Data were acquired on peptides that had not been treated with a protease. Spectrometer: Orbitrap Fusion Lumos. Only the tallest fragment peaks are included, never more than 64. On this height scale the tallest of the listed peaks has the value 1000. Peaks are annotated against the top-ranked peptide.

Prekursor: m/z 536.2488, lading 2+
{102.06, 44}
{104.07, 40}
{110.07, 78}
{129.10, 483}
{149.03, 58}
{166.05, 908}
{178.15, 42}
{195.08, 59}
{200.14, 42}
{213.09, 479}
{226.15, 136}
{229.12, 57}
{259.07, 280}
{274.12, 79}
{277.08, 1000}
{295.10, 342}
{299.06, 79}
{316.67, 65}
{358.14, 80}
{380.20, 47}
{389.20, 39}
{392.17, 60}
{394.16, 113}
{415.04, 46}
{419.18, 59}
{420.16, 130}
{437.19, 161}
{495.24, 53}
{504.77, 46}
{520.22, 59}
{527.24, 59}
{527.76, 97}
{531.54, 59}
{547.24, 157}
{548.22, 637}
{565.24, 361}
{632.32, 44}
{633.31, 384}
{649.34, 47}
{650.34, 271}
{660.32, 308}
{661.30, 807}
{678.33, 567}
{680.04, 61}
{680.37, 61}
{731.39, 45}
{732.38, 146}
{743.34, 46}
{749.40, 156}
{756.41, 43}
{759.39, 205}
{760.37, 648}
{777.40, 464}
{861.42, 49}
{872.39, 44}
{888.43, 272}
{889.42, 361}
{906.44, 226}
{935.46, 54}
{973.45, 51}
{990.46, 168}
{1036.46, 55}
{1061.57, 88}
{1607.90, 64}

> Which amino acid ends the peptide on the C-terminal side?
M = methionine.

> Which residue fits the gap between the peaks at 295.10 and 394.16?
It works out to 99.06, which fits valine (V) (residue mass 99.07).

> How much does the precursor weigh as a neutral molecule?
Neutral mass = 2 × (m/z − 1.00728) = 1070.483 Da.

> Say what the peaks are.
{"y2-H2O": 277.08, "y1": 166.05, "b6-NH3": 661.30, "b7-NH3": 760.37, "b5-NH3": 548.22, "b6": 678.33, "b7": 777.40, "b5": 565.24, "b8-NH3": 889.42, "y2": 295.10, "b6-H2O": 660.32, "b8-H2O": 888.43, "a6": 650.34, "b8": 906.44, "b7-H2O": 759.39, "b4": 437.19, "b5-H2O": 547.24, "a7": 749.40, "b4-NH3": 420.16, "y3": 394.16, "b5-H2O^2": 274.12, "immonium H": 110.07, "b4-H2O": 419.18, "p-H2O^2": 527.24, "int. VE": 229.12, "b7-H2O^2": 380.20, "immonium E": 102.06, "b7^2": 389.20}

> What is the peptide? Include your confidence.
QGNHQIVEM[Oxidation]
Match probability: 99%

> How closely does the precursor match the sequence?
Taking 536.2480 as the calculated m/z, the error equals +1.4 ppm.